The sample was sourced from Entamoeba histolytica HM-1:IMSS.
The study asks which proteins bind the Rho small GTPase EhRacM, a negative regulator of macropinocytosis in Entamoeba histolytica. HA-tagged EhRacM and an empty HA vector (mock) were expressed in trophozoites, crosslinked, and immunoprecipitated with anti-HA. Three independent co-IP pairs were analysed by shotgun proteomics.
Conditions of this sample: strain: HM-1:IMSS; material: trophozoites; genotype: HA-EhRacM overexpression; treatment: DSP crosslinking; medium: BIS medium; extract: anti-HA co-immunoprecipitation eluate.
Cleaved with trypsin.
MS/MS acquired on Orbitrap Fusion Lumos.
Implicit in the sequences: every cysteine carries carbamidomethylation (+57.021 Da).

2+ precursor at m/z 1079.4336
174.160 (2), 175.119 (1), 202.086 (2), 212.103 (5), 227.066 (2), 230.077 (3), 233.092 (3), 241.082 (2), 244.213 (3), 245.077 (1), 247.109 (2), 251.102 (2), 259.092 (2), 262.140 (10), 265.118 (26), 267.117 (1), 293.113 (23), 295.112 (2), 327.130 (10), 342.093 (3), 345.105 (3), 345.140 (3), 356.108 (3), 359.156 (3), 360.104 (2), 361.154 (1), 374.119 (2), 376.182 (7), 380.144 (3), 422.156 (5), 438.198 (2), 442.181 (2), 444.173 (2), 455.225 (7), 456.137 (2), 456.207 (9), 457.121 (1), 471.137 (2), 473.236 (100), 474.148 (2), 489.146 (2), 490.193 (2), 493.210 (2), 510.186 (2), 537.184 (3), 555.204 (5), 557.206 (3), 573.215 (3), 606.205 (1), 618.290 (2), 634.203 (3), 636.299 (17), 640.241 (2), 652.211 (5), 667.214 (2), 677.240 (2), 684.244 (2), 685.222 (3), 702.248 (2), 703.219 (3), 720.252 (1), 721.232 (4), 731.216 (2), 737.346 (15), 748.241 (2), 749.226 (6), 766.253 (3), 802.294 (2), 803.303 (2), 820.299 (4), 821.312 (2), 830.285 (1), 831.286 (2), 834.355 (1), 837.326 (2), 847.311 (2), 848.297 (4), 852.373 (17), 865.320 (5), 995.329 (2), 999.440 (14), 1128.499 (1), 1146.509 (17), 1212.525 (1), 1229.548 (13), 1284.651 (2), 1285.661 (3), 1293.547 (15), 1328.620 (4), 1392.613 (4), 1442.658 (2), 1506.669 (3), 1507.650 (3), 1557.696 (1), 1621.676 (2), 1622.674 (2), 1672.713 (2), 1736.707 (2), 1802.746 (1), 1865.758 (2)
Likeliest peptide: YEEDDNVM[+15.9949]FFDTYPNDK
How sure: near certain
Alternative assignments: none close
Modified residues: oxidation on M8
Error: +0.3 ppm
Cleavages seen: 14 of 16
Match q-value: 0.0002
Source protein: Uncharacterized protein (EHI_067090, C4MA45)
Residues: 152-168
Species: Entamoeba histolytica
Interpreted peaks: internal-PN (212.103), internal-ED-H2O (227.066), internal-DN (230.077), internal-EE-H2O (241.082), internal-ED (245.077), internal-VM[+15.9949] (247.109), internal-EE (259.092), y2 (262.140), a2 (265.118), internal-M[+15.9949]F-CO (267.117), b2 (293.113), internal-M[+15.9949]F (295.112), internal-PND (327.130), internal-EDD-H2O (342.093), internal-DDN (345.105), internal-EED-H2O (356.108), y3-NH3 (359.156), internal-EDD (360.104), internal-NVM[+15.9949] (361.154), internal-EED (374.119), y3 (376.182), internal-DTY (380.144), b3 (422.156), internal-M[+15.9949]FF (442.181), internal-DDNV (444.173), y4-H2O (455.225), y4-NH3 (456.207), y4 (473.236), internal-EDDN (474.148), internal-EEDD (489.146), internal-YPND (490.193), b4 (537.184), internal-M[+15.9949]FFD (557.206), y5-H2O (618.290), b5-H2O (634.203), y5 (636.299), b5 (652.211), y6 (737.346), b6-H2O (748.241), b6-NH3 (749.226), b6 (766.253), y7-H2O (834.355), a7 (837.326), b7-H2O (847.311), b7-NH3 (848.297), y7 (852.373), b7 (865.320), b8-NH3 (995.329), y8 (999.440), y9-H2O (1128.499), y9 (1146.509), y10-CH4SO (1229.548), y10 (1293.547), y11-CH4SO (1328.620), y11 (1392.613), y12-CH4SO (1442.658), y12 (1506.669), y13 (1621.676), y13 iso1 (1622.674), y14-CH4SO (1672.713), y14 (1736.707), y15 (1865.758)